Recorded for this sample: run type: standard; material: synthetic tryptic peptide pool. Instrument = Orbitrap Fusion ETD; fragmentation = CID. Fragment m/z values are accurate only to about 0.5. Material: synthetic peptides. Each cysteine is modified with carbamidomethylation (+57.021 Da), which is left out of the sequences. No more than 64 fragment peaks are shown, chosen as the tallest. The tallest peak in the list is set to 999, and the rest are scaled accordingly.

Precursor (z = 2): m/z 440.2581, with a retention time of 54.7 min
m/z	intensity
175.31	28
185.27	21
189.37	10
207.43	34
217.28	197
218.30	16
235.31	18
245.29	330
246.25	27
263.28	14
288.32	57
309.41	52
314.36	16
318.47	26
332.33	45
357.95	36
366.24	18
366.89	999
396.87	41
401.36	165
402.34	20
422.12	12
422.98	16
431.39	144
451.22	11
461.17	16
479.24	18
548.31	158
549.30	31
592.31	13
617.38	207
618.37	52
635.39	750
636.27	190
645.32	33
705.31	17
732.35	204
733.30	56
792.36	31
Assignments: 175.31 -> y1; 217.28 -> a2; 245.29 -> b2; 288.32 -> y2; 318.47 -> y5(2+); 332.33 -> b3; 366.89 -> y6(2+); 401.36 -> y3; 402.34 -> y3 isotope; 431.39 -> p-18(2+); 548.31 -> y4; 549.30 -> y4 isotope; 617.38 -> y5-18; 635.39 -> y5; 636.27 -> y5 isotope; 732.35 -> y6; 733.30 -> y6 isotope
Best hit: FPSFLLR - possible; or FSPFLLR - unlikely
Neutral mass: 878.502 Da